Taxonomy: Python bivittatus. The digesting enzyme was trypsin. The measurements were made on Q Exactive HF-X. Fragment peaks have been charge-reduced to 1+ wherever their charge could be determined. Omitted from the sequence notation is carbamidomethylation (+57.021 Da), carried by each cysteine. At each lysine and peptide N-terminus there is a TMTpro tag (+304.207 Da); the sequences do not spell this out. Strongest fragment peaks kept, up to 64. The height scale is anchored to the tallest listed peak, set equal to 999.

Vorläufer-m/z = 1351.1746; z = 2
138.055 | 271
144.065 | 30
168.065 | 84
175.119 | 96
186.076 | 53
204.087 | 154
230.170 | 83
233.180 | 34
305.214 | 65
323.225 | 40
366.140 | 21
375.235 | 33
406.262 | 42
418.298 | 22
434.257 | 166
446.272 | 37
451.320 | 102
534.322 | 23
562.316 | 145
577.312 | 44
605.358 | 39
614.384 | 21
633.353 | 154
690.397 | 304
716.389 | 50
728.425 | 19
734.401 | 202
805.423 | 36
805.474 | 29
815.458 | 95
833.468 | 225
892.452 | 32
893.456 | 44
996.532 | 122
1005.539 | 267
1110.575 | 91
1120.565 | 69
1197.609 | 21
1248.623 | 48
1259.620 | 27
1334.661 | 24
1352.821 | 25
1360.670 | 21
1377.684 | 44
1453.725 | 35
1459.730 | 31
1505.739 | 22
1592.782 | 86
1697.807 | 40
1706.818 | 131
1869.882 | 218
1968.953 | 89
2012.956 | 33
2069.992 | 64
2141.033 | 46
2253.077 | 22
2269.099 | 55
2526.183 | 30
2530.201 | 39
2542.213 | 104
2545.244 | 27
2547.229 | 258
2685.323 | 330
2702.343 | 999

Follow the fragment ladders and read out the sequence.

With m/z 1351.1746 and charge 2+, the precursor has a neutral mass of 2700.335 Da.

Here is the y series, read from the C-terminus and starting from water plus a proton (19.018):
y1 175.119: +156.101 = R
y3 375.235: +200.116 = a gap that fits L/I + S, or T + V (order open)
y4 446.272: +71.037 = A
y5 577.312: +131.040 = M
y6 690.397: +113.085 = L/I
y7 805.423: +115.026 = D
y8 892.452: +87.029 = S
y9 1005.539: +113.087 = L/I
y10 1120.565: +115.026 = D
y11 1248.623: +128.058 = Q
Interval from the last y ion to the full peptide (MH+): 1452.72 = a gap (residues unknown)

b series, reading in from the N-terminus, initial value a proton (1.007):
b1 434.257: +433.250 = E with the terminal +304.21
b2 562.316: +128.059 = Q
b3 633.353: +71.037 = A
b4 734.401: +101.048 = T
b5 833.468: +99.067 = V
b6 996.532: +163.064 = Y
b7 1110.575: +114.043 = N
b8 1197.609: +87.034 = S
b10 1453.725: +256.116 = maybe Q + Q

So far the sequence reads EQATVYNS[gap 256.116]QDLSDLMA[gap 200.116]R, with masses in place of the unread parts. L is written for L/I.

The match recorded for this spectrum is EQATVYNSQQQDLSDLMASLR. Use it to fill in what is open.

256.116: QQ, 256.117 by calculation
200.116: SL, 200.116 by calculation
Total: 2700.335 Da calculated, 2700.335 Da from the precursor.

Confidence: high, 99%
Ion assignments:
* 175.119 = y1
* 375.235 = y3
* 446.272 = y4
* 577.312 = y5
* 690.397 = y6
* 805.423 = y7
* 892.452 = y8
* 1005.539 = y9
* 1120.565 = y10
* 1248.623 = y11
* 434.257 = b1
* 562.316 = b2
* 633.353 = b3
* 734.401 = b4
* 833.468 = b5
* 996.532 = b6
* 1110.575 = b7
* 1197.609 = b8
* 1453.725 = b10
* 716.389 = b4-H2O
* 815.458 = b5-H2O
* 406.262 = a1
* 534.322 = a2
* 605.358 = a3
* 805.474 = a5
* 305.214 = tag ion